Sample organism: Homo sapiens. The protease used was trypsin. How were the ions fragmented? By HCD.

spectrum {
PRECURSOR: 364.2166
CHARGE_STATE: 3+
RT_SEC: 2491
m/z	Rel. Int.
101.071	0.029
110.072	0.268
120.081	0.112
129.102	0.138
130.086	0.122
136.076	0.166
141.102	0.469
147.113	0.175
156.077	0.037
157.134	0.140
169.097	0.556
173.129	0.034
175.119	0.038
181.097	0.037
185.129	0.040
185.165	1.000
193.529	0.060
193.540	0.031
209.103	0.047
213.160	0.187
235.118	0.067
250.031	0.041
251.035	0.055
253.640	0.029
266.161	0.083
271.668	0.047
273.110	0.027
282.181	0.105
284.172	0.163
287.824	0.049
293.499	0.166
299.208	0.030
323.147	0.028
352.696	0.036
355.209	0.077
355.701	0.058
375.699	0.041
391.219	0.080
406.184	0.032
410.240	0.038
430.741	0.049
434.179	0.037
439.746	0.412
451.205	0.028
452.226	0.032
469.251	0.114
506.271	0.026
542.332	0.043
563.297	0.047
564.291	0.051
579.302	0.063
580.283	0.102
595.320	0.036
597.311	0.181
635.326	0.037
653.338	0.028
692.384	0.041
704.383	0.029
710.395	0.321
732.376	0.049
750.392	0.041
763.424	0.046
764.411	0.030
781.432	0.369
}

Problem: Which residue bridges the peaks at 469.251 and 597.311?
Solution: The residue matching the gap of 128.060 is glutamine (Q), residue mass 128.059.

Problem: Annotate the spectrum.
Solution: 147.113: y1 +K | 284.172: y2 +H | 355.209: y3 +A | 469.251: y4 +N | 597.311: y5 +Q | 710.395: y6 +I | 355.701: y6 2+ | 781.432: y7 +A | 391.219: y7 2+ | 439.746: y8 2+ +P | 293.499: y8 3+ | 213.160: b2 +LV | 129.102: y1-H2O | 130.086: y1-NH3 | 266.161: y2-H2O | 452.226: y4-NH3 | 580.283: y5-NH3 | 764.411: y7-NH3 | 185.165: a2 | 141.102: int PA-CO | 157.134: int AI-CO | 169.097: int PA | 185.129: int AI | 209.103: int AH | 282.181: int PAI | 323.147: int NAH | 410.240: int PAIQ | 451.205: int QNAH | 595.320: int PAIQNA | 101.071: imm. Q | 110.072: imm. H

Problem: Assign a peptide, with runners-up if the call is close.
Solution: LVPAIQNAHK (prob. 0.99)